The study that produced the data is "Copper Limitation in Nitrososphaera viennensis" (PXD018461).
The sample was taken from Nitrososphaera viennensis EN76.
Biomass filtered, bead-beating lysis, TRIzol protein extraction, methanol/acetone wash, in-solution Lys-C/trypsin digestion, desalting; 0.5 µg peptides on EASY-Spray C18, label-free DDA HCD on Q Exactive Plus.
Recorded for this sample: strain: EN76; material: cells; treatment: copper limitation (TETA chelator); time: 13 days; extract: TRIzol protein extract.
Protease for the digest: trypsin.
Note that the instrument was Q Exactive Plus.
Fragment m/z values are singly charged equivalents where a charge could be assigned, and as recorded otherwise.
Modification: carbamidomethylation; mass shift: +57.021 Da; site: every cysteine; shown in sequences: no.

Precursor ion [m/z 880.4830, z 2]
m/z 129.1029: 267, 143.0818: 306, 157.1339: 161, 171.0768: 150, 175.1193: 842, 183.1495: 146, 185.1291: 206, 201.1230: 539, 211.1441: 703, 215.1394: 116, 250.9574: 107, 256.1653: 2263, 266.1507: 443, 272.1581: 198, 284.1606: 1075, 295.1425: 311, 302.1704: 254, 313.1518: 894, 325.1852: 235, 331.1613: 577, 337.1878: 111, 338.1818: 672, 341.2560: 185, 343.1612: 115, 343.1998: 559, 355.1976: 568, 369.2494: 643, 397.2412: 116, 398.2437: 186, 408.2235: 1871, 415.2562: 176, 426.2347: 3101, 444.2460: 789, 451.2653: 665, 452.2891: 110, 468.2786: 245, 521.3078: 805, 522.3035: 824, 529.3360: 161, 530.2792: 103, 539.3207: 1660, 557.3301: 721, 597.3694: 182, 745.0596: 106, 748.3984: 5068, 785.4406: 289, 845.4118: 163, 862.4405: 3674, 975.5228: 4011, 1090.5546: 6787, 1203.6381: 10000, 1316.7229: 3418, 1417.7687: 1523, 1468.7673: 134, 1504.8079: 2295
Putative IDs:
* AAISTILDLNPEALYR: very high, 99%
Mods: none
Calculated monoisotopic mass: 1758.9516 Da
Error: -0.1 ppm
Share of listed intensity explained: 86%
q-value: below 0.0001
Order taken from the database: P11-E12
Ion assignments:
143.0818 b2
157.1339 internal-AI-CO
175.1193 y1
185.1291 internal-AI
201.1230 internal-IS
215.1394 internal-TI
256.1653 b3
272.1581 internal-AIS
284.1606 internal-IST-H2O
302.1704 internal-IST
325.1852 b4-H2O
338.1818 y2
343.1612 internal-DLN
343.1998 b4
415.2562 internal-ISTI
426.2347 b5-H2O
444.2460 b5
451.2653 y3
522.3035 y4
529.3360 a6
539.3207 b6-H2O
557.3301 b6
748.3984 y6
785.4406 b8
845.4118 y7-NH3
862.4405 y7
975.5228 y8
1090.5546 y9
1203.6381 y10
1316.7229 y11
1417.7687 y12
1504.8079 y13